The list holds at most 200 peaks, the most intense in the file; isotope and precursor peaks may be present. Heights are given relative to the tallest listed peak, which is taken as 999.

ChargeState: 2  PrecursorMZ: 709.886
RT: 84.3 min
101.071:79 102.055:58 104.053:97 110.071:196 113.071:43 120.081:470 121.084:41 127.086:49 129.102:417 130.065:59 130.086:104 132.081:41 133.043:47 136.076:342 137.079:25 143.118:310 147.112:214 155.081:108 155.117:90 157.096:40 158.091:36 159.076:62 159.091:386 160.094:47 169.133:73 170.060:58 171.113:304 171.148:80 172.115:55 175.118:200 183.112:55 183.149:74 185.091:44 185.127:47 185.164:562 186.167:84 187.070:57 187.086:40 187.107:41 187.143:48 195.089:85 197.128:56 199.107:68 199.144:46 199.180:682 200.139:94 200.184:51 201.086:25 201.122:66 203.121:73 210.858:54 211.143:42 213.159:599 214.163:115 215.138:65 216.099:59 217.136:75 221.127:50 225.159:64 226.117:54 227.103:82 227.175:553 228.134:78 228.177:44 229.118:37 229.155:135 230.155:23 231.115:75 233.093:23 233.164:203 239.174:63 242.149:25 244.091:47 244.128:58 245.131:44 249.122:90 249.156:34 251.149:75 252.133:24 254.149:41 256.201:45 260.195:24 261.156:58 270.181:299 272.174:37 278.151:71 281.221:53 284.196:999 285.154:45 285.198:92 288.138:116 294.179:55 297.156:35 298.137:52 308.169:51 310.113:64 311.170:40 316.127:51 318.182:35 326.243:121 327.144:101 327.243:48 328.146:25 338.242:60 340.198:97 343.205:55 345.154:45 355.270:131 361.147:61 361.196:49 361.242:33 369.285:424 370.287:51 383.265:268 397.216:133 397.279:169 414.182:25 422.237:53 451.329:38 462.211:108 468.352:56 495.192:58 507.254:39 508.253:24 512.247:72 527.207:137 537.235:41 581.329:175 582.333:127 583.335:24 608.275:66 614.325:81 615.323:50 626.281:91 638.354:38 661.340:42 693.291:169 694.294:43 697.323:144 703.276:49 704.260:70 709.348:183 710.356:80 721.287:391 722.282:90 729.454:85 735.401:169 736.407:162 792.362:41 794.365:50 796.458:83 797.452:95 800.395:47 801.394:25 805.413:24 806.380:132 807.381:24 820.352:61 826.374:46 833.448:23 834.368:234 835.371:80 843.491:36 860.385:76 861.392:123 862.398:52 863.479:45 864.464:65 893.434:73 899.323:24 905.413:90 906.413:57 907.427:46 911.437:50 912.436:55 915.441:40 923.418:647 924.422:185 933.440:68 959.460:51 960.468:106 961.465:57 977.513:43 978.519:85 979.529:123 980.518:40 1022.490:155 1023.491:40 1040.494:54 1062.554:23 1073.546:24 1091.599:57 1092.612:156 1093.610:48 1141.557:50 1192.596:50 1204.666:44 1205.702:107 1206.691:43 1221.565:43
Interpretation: LLGIVPEANDGHLA
Estimated confidence: secure, 99%
Molecular formula: C63H103N17O20
Calculated mass: 1417.7565 Da
Share of listed intensity explained: 31%
Bonds covered: 10 of 13
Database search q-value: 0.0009
Explained peaks:
| m/z | ion |
|---|---|
| 284.196 | b3 |
| 199.180 | a2 |
| 923.418 | y9 |
| 227.175 | b2 |
| 369.285 | a4 |
| 270.181 | int GIV |
| 383.265 | int LGIV |
| 110.071 | immonium H |
| 924.422 | y9 isotope |
| 397.279 | b4 |
| 1022.490 | y10 |
| 697.323 | y7 |
| 527.207 | int PEAND |
| 397.216 | y4 |
| 462.211 | y9++ |
| 340.198 | y3 |
| 285.198 | b3 isotope |
| 626.281 | y6 |
| 905.413 | y9-H2O |
| 512.247 | y5 |
| 608.275 | y6-H2O |
| 310.113 | int DGH |
| 102.055 | immonium E |
| 906.413 | y9-H2O isotope |
| 298.137 | int PEA |
| 200.184 | a2 isotope |
| 308.169 | int GHL |
| 370.287 | a4 isotope |
| 1192.596 | y12 |
| 185.127 | y2-H2O |
| 826.374 | y8 |
| 256.201 | a3 |
| 228.177 | b2 isotope |
| 1023.491 | y10 isotope |
| 1062.554 | b11-NH3 |

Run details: Experimental condition: organism: human gut metagenome; material: feces. enzyme=trypsin. MS/MS acquired on Q Exactive HF.